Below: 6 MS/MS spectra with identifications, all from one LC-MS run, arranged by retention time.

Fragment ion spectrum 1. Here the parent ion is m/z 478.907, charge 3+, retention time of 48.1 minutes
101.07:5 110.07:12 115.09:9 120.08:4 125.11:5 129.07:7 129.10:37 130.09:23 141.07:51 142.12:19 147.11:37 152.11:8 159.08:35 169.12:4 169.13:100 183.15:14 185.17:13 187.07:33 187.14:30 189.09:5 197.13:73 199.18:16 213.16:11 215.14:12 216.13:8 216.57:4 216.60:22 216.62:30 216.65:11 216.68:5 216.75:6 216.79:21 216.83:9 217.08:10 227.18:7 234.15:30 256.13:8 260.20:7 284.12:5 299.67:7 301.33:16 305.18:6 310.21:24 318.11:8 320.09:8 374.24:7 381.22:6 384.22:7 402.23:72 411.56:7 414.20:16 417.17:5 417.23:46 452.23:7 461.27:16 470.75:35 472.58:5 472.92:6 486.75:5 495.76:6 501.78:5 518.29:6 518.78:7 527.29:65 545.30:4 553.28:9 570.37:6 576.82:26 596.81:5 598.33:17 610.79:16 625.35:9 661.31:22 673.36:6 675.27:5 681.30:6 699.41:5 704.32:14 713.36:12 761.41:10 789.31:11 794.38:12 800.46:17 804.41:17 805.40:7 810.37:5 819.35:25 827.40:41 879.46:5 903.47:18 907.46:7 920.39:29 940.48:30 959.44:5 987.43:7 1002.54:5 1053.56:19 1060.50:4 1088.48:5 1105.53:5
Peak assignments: y1 +K (147.11); y2 +S (234.15); y3 +A (305.18); y4 +P (402.23); y6 +RD (673.36); y7 +M (804.41); y8 +V (903.47); y9 +V (1002.54); y9++ (501.78); y10 +C (1105.53); y10++ (553.28); y11++ +D (610.79); y12++ +T (661.31); b2 +LT (215.14); y1-H2O (129.10); y1-NH3 (130.09); y2-H2O (216.13); y4-H2O (384.22); b2-H2O (197.13); a2 (187.14); internal PAS (256.13); internal DPA (284.12); internal DCV (318.11); internal TDC (320.09)
Peptide call: LTDCVVMRDPASK [very high]
Order taken from the database: R8-D9

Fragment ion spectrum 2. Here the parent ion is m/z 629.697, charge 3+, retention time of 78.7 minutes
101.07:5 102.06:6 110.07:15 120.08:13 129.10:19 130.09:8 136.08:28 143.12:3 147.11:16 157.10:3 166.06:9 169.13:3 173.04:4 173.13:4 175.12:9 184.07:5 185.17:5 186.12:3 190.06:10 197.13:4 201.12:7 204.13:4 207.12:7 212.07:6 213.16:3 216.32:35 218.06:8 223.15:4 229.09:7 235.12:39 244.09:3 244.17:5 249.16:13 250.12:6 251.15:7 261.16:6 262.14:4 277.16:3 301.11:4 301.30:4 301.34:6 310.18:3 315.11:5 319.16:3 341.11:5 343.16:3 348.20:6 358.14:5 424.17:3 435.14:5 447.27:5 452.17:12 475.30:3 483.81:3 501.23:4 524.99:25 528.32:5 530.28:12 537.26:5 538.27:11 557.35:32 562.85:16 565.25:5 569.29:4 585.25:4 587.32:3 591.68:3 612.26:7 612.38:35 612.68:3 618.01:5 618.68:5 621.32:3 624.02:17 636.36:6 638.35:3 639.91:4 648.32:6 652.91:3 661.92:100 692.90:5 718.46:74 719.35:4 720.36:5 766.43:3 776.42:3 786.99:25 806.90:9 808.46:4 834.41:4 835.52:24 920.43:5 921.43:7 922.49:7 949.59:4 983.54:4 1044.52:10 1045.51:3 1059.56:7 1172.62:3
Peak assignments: y1 +R (175.12); y9++ (483.81); y11++ +GT (562.85); y12++ +V (612.38); y13++ +V (661.92); y14++ +I (718.46); y15++ +H (786.99); y15+++ (524.99); y16++ +P (835.52); y16+++ (557.35); y17+++ +C (591.68); b2 +NC (218.06); b3 +P (315.11); b4 +H (452.17); b5 +I (565.25); b11++ (538.27); y9-NH3 (949.59); y9-NH3++ (475.30); y13-H2O++ (652.91); b4-NH3 (435.14); a2 (190.06); a4 (424.17); a5 (537.26); precursor-NH3+++ (624.02); internal VG-CO (129.10); internal VG (157.10); internal IV-CO (185.17); internal PH-CO (207.12); internal IV (213.16); internal HI-CO (223.15); internal PH (235.12); internal HI (251.15); internal PHI (348.20); internal PHIV (447.27); H immonium (110.07)
Peptide call: NCPHIVVGTPGRILALAR [very high]
Order taken from the database: G8-T9, P10-G11, R12-A17
Looks chimeric with: NNEFIVIHNGIITNYK (3+, m/z 630.34): y1 (147.11); b2 (229.09); y2 (310.18); b3 (358.14); y5 (638.35); y7 (808.46); y9 (1059.56)

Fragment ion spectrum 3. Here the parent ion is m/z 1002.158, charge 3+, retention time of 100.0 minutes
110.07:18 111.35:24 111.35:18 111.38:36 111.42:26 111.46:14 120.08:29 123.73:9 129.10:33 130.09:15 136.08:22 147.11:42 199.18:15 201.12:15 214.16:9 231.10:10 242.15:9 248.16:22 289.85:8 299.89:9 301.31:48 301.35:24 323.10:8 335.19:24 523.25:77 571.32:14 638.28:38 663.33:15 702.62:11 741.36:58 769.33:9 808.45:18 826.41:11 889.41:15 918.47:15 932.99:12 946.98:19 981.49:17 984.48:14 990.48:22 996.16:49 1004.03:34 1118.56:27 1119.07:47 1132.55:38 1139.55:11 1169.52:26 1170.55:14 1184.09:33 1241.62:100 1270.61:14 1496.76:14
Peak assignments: y1 +K (147.11); y2 +T (248.16); y3 +S (335.19); y5 +GM (523.25); y6 +D (638.28); y7 +M (769.33); y16++ (918.47); y22++ (1132.55); b8 (741.36); b14 (1169.52); b15++ +R (663.33); b18++ +VIN (826.41); b20++ +QI (946.98); b23++ +LTE (1118.56); b24++ +M (1184.09); b25++ +D (1241.62); y1-H2O (129.10); y1-NH3 (130.09); precursor-H2O+++ (996.16); internal QI-CO (214.16); internal TE (231.10); internal QI (242.15); b23++ M+1 (1119.07)
Peptide call: ARGGNIGDGGGAADRVINQILTEMDGMSTK [high]
Order taken from the database: A1-D8, G9-D14, V16-N18, Q19-I20, L21-E23, G26-M27

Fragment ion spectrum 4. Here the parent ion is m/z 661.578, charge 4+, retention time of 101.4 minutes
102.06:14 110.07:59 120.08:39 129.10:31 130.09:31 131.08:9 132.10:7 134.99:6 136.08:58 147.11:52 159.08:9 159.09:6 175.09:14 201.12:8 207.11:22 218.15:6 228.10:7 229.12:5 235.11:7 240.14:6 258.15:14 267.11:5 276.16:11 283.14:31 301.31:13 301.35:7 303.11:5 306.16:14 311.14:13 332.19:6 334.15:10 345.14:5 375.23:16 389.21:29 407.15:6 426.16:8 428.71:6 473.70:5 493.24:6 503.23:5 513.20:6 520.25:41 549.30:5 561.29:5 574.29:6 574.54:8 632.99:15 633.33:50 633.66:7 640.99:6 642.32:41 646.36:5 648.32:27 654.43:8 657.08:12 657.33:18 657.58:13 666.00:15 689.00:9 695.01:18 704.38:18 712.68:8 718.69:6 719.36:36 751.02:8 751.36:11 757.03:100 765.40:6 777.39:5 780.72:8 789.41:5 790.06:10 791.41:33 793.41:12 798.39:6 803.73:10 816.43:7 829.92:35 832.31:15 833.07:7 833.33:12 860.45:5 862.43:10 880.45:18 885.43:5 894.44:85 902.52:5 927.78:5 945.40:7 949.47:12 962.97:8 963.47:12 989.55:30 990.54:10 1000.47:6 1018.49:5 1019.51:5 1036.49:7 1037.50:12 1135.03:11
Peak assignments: y1 +K (147.11); y2 +E (276.16); y3 +V (375.23); y5 +AD (561.29); y6 +S (648.32); y7 +A (719.36); y8++ +H (428.71); y9++ +E (493.24); y19++++ (574.29); y20+++ +D (803.73); b2 +SF (235.11); b12++ (765.40); b13++ +E (829.92); b14++ +E (894.44); b15++ +H (962.97); b15+++ (642.32); b16+++ +A (666.00); b17+++ +S (695.01); b18+++ +A (718.69); b19++ +D (1135.03); b19+++ (757.03); b20+++ +V (790.06); b21+++ +E (833.07); y1-H2O (129.10); y1-NH3 (130.09); y2-H2O (258.15); b14-H2O++ (885.43); a2 (207.11); precursor-H2O++++ (657.08); precursor-NH3++++ (657.33); internal AS-CO (131.08); internal AS (159.08); internal VE-CO (201.12); internal VE (229.12); internal EH (267.11); internal ASAD (345.14); E immonium (102.06); H immonium (110.07); F immonium (120.08); W immonium (159.09); y19++++ M+1 (574.54); precursor-NH3++++ M+1 (657.58); b15++ M+1 (963.47)
Peptide call: SFDNIRNWIRNIEEHASADVEK [very high]
Order taken from the database: S1-F2, N4-I12
Looks chimeric with: YFDSFGDLSSASAIMGNAK (3+, m/z 660.97): y2 (218.15); b2 (311.14); y3 (332.19); y4 (389.21); b3 (426.16); b4 (513.20); y5 (520.25); y7 (704.38); y8 (791.41); b8 (945.40); y10 (949.47)

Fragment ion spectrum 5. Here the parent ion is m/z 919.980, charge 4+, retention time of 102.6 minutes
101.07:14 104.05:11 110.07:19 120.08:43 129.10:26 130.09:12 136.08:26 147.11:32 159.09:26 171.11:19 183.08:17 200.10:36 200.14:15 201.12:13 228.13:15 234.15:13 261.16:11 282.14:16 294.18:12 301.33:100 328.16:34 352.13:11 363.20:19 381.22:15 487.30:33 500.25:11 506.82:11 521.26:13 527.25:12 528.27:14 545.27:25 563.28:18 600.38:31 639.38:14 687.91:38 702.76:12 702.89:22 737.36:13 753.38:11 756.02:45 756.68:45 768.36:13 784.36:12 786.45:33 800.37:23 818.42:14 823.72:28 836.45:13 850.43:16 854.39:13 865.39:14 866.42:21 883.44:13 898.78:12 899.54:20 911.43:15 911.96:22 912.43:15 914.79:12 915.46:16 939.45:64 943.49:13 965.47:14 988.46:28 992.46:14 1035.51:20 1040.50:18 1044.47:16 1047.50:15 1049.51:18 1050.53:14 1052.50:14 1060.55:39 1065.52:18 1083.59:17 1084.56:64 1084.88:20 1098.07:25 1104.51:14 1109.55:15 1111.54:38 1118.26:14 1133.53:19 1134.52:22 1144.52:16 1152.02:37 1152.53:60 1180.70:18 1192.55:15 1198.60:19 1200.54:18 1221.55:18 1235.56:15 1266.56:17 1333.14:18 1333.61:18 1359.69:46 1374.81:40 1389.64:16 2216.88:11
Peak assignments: y1 +K (147.11); y4 +SPR (487.30); y5 +L (600.38); y6 +W (786.45); y7 +L (899.54); y8++ +I (506.82); y10 +PA (1180.70); y11++ +P (639.38); y12 +P (1374.81); y12++ (687.91); b2 +AQ (200.10); b3 +Q (328.16); b10 (1111.54); b21++ (1152.02); b21+++ (768.36); b22++ +P (1200.54); b24+++ +PP (865.39); b25++ +A (1333.14); b26++ +I (1389.64); y1-H2O (129.10); y1-NH3 (130.09); b2-NH3 (183.08); precursor-H2O++++ (915.46); internal PPPA (363.20); Q immonium (101.07); H immonium (110.07); F immonium (120.08); W immonium (159.09); b21++ M+1 (1152.53)
Peptide call: AQQVFVDEGHTVQFVCRADGDPPPAILWLSPRK [high]
Order taken from the database: A1-Q2, V4-H10, T11-D21, S30-R32

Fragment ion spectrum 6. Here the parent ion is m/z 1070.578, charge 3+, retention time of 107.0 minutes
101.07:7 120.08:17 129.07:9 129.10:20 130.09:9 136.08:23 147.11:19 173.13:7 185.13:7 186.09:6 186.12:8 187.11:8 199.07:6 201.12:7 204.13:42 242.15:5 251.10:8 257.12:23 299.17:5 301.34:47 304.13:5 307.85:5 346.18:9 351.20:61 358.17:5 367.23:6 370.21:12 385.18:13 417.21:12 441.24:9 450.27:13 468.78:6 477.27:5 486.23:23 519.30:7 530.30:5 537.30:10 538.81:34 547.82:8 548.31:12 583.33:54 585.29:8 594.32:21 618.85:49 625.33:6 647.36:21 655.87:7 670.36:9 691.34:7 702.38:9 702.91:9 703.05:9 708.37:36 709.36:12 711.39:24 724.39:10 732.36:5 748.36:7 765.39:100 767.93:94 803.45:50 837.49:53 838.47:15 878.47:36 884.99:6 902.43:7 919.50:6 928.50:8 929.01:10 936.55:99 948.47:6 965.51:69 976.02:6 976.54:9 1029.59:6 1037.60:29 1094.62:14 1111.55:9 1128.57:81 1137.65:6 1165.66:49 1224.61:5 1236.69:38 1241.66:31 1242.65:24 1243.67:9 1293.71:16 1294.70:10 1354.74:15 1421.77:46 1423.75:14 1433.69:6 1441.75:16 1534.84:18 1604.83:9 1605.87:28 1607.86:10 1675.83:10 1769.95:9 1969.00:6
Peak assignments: y1 +K (147.11); y2 +G (204.13); y3 +F (351.20); y4 +V (450.27); y5 +S (537.30); y6 +G (594.32); y7 +N (708.37); y8 +G (765.39); y9 +I (878.47); y10 +S (965.51); y11 +Y (1128.57); y12 +L (1241.66); y13 +L (1354.74); y14 +S (1441.75); y15 +Y (1604.83); y25++ (1243.67); b5 (625.33); b6 +V (724.39); b7 +L (837.49); b8 +V (936.55); b8++ (468.78); b9 +T (1037.60); b9++ (519.30); b10 +G (1094.62); b10++ (547.82); b11 +A (1165.66); b11++ (583.33); b12 +A (1236.69); b12++ (618.85); b13 +G (1293.71); b13++ (647.36); b14 +Q (1421.77); b14++ (711.39); b15 +I (1534.84); b15++ (767.93); b16 +A (1605.87); b16++ (803.45); b17++ +Y (884.99); b18++ +S (928.50); y1-H2O (129.10); y1-NH3 (130.09); y2-H2O (186.12); y2-NH3 (187.11); y7-NH3 (691.34); y7-NH3++ (346.18); y8-NH3 (748.36); y10-NH3 (948.47); y11-NH3 (1111.55); y12-NH3 (1224.61); y14-H2O (1423.75); b10-H2O++ (538.81); b14-H2O++ (702.38); b18-H2O++ (919.50); b19-NH3++ (976.54); internal GA (129.07); internal VT-CO (173.13); internal IA (185.13); internal GQ (186.09); internal VT (201.12); internal QI (242.15); internal YS (251.10); internal AGQ (257.12); internal GQI (299.17); internal NGSV (358.17); internal AGQI (370.21); internal YSLL (477.27); Q immonium (101.07); F immonium (120.08); Y immonium (136.08); b18++ M+1 (929.01)
Peptide call: [Acetyl]-SEPIRVLVTGAAGQIAYSLLYSIGNGSVFGK [very high]
Order taken from the database: S1-R5

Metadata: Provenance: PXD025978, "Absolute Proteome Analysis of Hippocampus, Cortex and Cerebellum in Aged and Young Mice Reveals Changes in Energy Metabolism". The biological source of the sample is Mus musculus. Sample conditions: strain: C57BL/10J; extract: SDS lysate, MED FASP LysC and trypsin digest. Proteins were digested with trypsin. Peptides were fragmented with HCD and the spectra were recorded on Q Exactive HF.